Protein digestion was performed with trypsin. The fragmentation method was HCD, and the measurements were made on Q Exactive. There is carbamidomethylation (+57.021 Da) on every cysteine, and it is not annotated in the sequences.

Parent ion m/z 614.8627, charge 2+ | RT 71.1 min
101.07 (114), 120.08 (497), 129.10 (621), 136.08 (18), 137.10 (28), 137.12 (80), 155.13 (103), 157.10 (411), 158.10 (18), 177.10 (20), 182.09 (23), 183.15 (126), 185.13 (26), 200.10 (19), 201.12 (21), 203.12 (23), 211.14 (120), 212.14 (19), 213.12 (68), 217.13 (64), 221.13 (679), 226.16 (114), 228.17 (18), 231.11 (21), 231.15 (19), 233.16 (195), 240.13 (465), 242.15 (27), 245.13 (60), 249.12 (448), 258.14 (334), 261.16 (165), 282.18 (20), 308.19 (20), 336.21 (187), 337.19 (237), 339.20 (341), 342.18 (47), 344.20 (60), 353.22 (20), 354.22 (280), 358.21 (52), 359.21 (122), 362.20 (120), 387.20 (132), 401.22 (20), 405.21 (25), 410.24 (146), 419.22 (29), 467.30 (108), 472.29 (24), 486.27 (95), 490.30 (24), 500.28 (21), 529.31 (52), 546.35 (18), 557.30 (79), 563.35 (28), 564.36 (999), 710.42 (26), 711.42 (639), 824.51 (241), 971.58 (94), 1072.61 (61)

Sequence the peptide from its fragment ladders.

The precursor has m/z 614.8627 and charge 2+, which gives a neutral mass of 1227.711 Da.

Reading the y ions from the C-terminus, with water plus a proton (19.018) as the start:
y1 155.13: +136.11 = K(+8.01)
y2 226.16: +71.03 = A
y3 354.22: +128.06 = Q
y4 467.30: +113.08 = L/I
y5 564.36: +97.06 = P
y6 711.42: +147.06 = F
y7 824.51: +113.09 = L/I
y8 971.58: +147.07 = F
How far from the last y ion to MH+? 257.14 = a gap, perhaps E + K, or R + T

From the N-terminus, the b series, with one proton (1.007) as its origin:
b 157.10: +156.09 = a gap, perhaps R, or G + V
b 258.14: +101.04 = T
b 405.21: +147.07 = F

Combined: [156.09 Da]TFLFPLQAK[Label:13C(6)15N(2)]. These steps give only the mass of each gap. L = Leu or Ile.

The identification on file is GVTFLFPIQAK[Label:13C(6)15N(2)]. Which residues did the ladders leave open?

GV accounts for the 156.09 gap (calc. 156.090).
Its calculated mass is 1227.711 Da, and the precursor gives 1227.711.

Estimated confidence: 0.99
Peak assignments: 155.13 y1, 226.16 y2, 354.22 y3, 467.30 y4, 564.36 y5, 711.42 y6, 824.51 y7, 971.58 y8, 157.10 b2, 258.14 b3, 405.21 b4, 137.12 y1-H2O, 336.21 y3-H2O, 337.19 y3-NH3, 240.13 b3-H2O, 387.20 b4-H2O, 500.28 b5-H2O, 129.10 a2, 183.15 int(PI-CO), 200.10 int(QA), 201.12 int(VT), 211.14 int(PI), 217.13 int(FP-CO), 221.13 int(TF-CO), 231.11 int(TF-H2O), 233.16 int(FL-CO), 242.15 int(IQ), 245.13 int(FP), 249.12 int(TF), 261.16 int(FL), 339.20 int(PIQ), 344.20 int(TFL-H2O), 358.21 int(LFP), 362.20 int(TFL), 410.24 int(PIQA), 486.27 int(FPIQ), 101.07 imm(Q), 120.08 imm(F)